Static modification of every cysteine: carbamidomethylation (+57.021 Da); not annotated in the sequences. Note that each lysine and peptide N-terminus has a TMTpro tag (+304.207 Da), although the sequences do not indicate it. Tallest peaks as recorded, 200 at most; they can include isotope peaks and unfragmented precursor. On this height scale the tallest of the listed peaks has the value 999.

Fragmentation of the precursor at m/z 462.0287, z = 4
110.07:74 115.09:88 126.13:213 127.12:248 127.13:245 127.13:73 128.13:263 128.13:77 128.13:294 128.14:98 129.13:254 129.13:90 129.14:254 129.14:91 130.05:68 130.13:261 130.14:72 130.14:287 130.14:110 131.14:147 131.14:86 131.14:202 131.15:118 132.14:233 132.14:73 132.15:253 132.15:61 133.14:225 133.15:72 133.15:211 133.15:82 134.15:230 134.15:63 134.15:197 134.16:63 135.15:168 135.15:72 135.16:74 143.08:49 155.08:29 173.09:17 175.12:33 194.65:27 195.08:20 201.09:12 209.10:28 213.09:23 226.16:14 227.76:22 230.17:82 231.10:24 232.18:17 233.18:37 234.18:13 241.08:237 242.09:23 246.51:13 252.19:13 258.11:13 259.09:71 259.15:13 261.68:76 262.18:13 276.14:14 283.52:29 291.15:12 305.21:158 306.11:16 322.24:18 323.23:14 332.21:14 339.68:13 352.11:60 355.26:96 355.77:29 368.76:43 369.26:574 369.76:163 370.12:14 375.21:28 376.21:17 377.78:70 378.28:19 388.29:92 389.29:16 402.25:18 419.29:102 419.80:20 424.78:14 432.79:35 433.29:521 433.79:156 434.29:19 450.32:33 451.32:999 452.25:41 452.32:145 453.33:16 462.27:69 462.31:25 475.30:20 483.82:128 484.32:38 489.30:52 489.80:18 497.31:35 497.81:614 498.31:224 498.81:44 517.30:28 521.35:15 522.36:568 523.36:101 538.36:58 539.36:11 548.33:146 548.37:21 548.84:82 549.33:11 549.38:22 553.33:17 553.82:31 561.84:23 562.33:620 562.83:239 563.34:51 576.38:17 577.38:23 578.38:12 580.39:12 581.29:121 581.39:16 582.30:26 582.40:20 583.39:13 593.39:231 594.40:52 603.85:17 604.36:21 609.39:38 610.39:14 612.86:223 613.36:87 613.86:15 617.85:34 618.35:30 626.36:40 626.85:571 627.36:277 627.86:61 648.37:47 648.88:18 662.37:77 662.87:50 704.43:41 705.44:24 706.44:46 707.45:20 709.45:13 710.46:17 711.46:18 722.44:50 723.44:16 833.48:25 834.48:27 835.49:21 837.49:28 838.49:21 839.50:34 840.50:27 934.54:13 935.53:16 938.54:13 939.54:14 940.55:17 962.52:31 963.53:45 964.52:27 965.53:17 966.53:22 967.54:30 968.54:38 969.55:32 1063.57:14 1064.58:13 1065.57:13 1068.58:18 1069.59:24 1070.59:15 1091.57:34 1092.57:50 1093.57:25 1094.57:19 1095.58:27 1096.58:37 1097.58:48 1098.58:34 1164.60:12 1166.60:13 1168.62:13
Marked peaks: 115.09 int(AA-CO); 126.13 reporter ion; 127.12 reporter ion; 127.13 reporter ion; 127.13 reporter ion; 128.13 reporter ion; 128.13 reporter ion; 128.13 reporter ion; 128.14 reporter ion; 129.13 reporter ion; 129.13 reporter ion; 129.14 reporter ion; 129.14 reporter ion; 130.13 reporter ion; 130.14 reporter ion; 130.14 reporter ion; 130.14 reporter ion; 131.14 reporter ion; 131.14 reporter ion; 131.14 reporter ion; 131.15 reporter ion; 132.14 reporter ion; 132.14 reporter ion; 132.15 reporter ion; 132.15 reporter ion; 133.14 reporter ion; 133.15 reporter ion; 133.15 reporter ion; 133.15 reporter ion; 134.15 reporter ion; 134.15 reporter ion; 134.15 reporter ion; 134.16 reporter ion; 135.15 reporter ion; 135.15 reporter ion; 135.16 reporter ion; 143.08 int(AA); 173.09 int(EA-CO); 201.09 int(EA); 226.16 y1²⁺; 231.10 int(EE-CO); 241.08 int(EE-H2O); 242.09 int(EE-H2O) isotope; 258.11 int(QE); 259.09 int(EE); 261.68 y2²⁺; 262.18 y2²⁺ isotope; 305.21 whole tag; 369.26 b1²⁺; 369.76 b1²⁺ isotope; 424.78 b2-NH3²⁺; 433.29 b2²⁺; 433.79 b2²⁺ isotope; 434.29 b2²⁺ 2nd isotope; 451.32 y1; 452.32 y1 isotope; 453.33 y1 2nd isotope; 489.30 b3-NH3²⁺; 489.80 b3-NH3²⁺ isotope; 497.81 b3²⁺; 498.31 b3²⁺ isotope; 498.81 b3²⁺ 2nd isotope; 522.36 y2; 523.36 y2 isotope; 553.33 b4-H2O²⁺; 553.82 b4-NH3²⁺; 562.33 b4²⁺; 562.83 b4²⁺ isotope; 563.34 b4²⁺ 2nd isotope; 593.39 y3; 594.40 y3 isotope; 617.85 b5-H2O²⁺; 618.35 b5-H2O²⁺ isotope; 626.85 b5²⁺; 627.36 b5²⁺ isotope; 627.86 b5²⁺ 2nd isotope; 662.37 b6²⁺; 662.87 b6²⁺ isotope; 704.43 y4-H2O; 705.44 y4-H2O isotope; 722.44 y4; 723.44 y4 isotope
Candidate: KQEEEAAK (very strong, 99%)
Elemental formula: C62[13C]21H140N14[15N]6O25
Calculated mass: 1844.0825 Da
Protein: GRB10-interacting GYF protein 2 (GIGYF2, Q6Y7W6)
Taxon: Homo sapiens
Neutral mass: 1844.086 Da
Order taken from the database: none

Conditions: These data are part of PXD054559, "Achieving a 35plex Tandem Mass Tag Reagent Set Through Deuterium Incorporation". Organism(s): Homo sapiens. Conditions of this sample: material: cells. Proteins were digested with trypsin. Ion dissociation was performed by HCD.